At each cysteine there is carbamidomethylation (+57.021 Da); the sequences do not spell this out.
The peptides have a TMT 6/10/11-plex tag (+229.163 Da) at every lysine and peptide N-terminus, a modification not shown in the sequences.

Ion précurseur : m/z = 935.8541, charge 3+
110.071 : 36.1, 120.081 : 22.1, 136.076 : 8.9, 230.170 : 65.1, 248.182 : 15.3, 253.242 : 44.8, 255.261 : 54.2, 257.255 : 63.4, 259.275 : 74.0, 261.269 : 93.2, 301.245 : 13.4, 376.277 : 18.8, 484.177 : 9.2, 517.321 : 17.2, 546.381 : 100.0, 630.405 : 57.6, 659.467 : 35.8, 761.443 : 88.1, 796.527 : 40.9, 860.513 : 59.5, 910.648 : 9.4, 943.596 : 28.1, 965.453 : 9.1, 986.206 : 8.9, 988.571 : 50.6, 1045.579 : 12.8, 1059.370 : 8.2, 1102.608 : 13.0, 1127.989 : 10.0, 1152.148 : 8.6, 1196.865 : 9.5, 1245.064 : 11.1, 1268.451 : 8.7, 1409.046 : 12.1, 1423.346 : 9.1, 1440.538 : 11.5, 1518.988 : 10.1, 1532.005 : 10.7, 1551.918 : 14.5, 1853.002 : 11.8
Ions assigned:
mz,ion
376.28,y1+
546.38,y3+
659.47,y4+
796.53,y5+
943.60,y6+
517.32,b3+
630.41,b4+
761.44,b5+
860.51,b6+
988.57,b7+
1102.61,b9+
301.25,a1+
110.07,Imm-H
120.08,Imm-F
230.17,tag ion
Peptide candidates:
  VTSIMVQGGSNGFVQQFHIGIK [99%]
Mods: only the fixed ones | Formula: C121[13C]8H207N31[15N]2O34S | Intensity explained: 55% | Bond coverage: 11 of 21 | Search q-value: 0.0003 | Protein's organism: Mytilus galloprovincialis | Measured neutral mass: 2804.540 Da | Order not shown by the fragments: V1-S3, S10-Q16, G20-I21

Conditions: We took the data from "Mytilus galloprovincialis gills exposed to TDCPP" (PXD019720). The sample was sourced from Mytilus galloprovincialis. The sample: run type: fraction series; material: gills; mixed conditions: control, solvent control (acetone) and TDCPP 10 µg/L at 7 and 28 days; extract: high pH reversed-phase peptide fraction; fraction: fraction 8. Proteins were subjected to digestion with trypsin. MS/MS acquired on LTQ Orbitrap Elite.